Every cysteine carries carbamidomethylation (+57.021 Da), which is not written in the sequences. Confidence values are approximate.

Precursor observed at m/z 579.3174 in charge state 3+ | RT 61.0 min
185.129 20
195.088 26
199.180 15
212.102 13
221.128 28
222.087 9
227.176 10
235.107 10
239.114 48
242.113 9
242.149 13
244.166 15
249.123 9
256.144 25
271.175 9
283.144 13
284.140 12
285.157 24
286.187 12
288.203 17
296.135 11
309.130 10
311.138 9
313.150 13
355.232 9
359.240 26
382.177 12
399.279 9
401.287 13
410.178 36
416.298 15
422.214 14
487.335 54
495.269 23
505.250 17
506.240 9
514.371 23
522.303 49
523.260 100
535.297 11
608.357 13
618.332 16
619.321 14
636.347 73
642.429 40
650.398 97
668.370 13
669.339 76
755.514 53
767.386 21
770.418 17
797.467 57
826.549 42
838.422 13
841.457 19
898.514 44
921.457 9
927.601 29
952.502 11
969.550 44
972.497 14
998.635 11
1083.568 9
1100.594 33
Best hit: THGNLIMATFYALRK - high
Formula: C79H126N22O20S
Calculated mass: 1734.9239 Da
Precursor mass error: +3.7 ppm
Share of listed intensity explained: 61%
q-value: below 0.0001
Precursor neutral mass: 1734.930 Da
Order not shown by the fragments: T1-H2, L13-K15
Peak labels: 185.129 int. AL | 195.088 int. HG | 199.180 int. LI-CO | 221.128 int. TF-CO | 227.176 int. LI | 235.107 int. YA | 239.114 b2 | 249.123 int. TF | 283.144 int. FY-CO | 285.157 int. GNL | 286.187 y2-NH3 | 296.135 b3 | 309.130 int. HGN | 311.138 int. FY | 382.177 int. FYA | 410.178 b4 | 416.298 y3 | 422.214 int. HGNL | 487.335 y4 | 495.269 a5 | 505.250 b5-H2O | 506.240 b5-NH3 | 523.260 b5 | 618.332 b6-H2O | 619.321 b6-NH3 | 636.347 b6 | 650.398 y5 | 767.386 b7 | 797.467 y6 | 838.422 b8 | 898.514 y7 | 921.457 b9-H2O | 969.550 y8 | 1083.568 y9-NH3 | 1100.594 y9

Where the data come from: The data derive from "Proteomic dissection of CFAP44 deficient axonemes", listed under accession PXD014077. Sample: Leishmania mexicana MHOM/GT/2001/U1103. Conditions of this sample: strain: MHOM/GT/2001/U1103 Cas9 T7; material: flagellar skeletons (axonemes) of promastigotes; genotype: parental (Cas9 T7); extract: detergent- and salt-insoluble flagellar skeleton fraction. Protease for the digest: trypsin. These are HCD spectra acquired on Q Exactive.